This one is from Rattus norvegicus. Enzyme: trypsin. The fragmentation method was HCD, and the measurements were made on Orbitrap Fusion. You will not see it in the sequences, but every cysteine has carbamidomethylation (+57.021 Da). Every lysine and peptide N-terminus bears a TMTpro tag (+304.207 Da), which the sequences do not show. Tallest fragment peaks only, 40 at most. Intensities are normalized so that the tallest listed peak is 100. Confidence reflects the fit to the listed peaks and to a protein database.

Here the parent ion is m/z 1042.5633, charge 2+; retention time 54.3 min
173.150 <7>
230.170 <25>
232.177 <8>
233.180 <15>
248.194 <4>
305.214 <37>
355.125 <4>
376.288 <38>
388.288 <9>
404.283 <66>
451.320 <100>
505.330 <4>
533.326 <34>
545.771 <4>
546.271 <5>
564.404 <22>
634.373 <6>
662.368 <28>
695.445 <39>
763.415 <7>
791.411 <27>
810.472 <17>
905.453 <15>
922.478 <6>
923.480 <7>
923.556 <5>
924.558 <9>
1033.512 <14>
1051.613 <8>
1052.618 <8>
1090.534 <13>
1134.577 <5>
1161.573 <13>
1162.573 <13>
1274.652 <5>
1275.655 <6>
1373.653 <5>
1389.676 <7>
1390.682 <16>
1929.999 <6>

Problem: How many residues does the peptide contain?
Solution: 13 residues in total.

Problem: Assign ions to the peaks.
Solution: 305.214 = cleaved tag | 376.288 = a1+ | 404.283 = b1+ | 451.320 = y1+ | 505.330 = a2+ | 533.326 = b2+ | 564.404 = y2+ | 634.373 = a3+ | 662.368 = b3+ | 695.445 = y3+ | 763.415 = a4+ | 791.411 = b4+ | 810.472 = y4+ | 905.453 = b5+ | 923.556 = y5+ | 1033.512 = b6+ | 1051.613 = y7+ | 1052.618 = y7+ M+1 | 1090.534 = b7+ | 1161.573 = b8+ | 1162.573 = b8+ M+1 | 1274.652 = b9+ | 1275.655 = b9+ M+1 | 1389.676 = b10+

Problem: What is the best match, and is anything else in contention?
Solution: VEEENQGAIDMIK - confident, 99%